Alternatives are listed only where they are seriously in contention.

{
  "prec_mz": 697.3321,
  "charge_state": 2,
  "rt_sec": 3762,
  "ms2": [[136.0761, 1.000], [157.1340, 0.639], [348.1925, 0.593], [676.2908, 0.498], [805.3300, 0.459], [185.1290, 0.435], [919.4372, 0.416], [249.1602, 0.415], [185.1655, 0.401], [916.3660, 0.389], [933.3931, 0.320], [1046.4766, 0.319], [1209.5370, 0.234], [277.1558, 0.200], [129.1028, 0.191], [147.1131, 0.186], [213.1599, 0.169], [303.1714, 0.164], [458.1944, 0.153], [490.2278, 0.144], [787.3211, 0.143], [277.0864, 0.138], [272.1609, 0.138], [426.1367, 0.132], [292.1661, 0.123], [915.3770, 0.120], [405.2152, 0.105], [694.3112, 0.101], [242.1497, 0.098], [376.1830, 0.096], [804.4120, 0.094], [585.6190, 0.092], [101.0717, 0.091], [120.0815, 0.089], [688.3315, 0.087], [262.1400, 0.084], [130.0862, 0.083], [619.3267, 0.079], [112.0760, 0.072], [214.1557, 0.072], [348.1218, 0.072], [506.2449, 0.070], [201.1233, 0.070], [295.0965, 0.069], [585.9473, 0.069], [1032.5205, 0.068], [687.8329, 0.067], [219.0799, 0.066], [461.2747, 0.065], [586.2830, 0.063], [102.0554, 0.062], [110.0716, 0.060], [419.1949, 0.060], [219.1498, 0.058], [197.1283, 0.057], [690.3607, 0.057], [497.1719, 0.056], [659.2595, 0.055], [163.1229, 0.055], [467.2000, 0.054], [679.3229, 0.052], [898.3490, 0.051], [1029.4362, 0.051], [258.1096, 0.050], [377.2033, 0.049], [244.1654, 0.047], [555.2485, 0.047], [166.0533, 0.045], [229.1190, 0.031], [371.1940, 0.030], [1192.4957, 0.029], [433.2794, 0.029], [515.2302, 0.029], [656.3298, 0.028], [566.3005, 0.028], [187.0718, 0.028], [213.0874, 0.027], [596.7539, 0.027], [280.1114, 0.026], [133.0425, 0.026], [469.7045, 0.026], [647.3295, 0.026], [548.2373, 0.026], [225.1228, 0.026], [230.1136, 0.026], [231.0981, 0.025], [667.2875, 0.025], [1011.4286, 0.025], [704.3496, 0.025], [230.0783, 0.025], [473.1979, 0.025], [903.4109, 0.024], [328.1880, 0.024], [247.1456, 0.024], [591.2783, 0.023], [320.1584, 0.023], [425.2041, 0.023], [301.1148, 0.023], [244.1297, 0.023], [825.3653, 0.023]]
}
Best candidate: AIYLQEGENNDK, probability 90%
Formula: C59H92N16O23
Calculated mass: 1392.6521 Da
Explained intensity: 65%
Protein's organism: Homo sapiens
Measured neutral mass: 1392.650 Da
Assigned peaks:
136.0761 → Y immonium
157.1340 → a2
348.1925 → b3
676.2908 → y6
805.3300 → y7
185.1290 → b2
249.1602 → internal IY-CO
916.3660 → y8-NH3
933.3931 → y8
1046.4766 → y9
1209.5370 → y10
277.1558 → internal IY
129.1028 → y1-H2O
147.1131 → y1
458.1944 → y8-H2O^2
490.2278 → y4
787.3211 → y7-H2O
915.3770 → y8-H2O
405.2152 → internal YLQ
242.1497 → internal LQ
376.1830 → y3
101.0717 → Q immonium
688.3315 → precursor-H2O^2
262.1400 → y2
130.0862 → y1-NH3
214.1557 → internal LQ-CO
461.2747 → b4
102.0554 → E immonium
659.2595 → y6-NH3
467.2000 → y8^2
258.1096 → internal QE
371.1940 → internal LQE
433.2794 → a4
515.2302 → y9-NH3^2
187.0718 → internal EG
230.1136 → internal QE-CO
230.0783 → internal ND
473.1979 → y4-NH3
301.1148 → internal GEN
244.1297 → y2-H2O

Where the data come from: The sample analysed here came from Homo sapiens. Sample details: material: colorectal tissue, microdissected cells (FFPE); clinical group: adenoma. Fragmentation: HCD.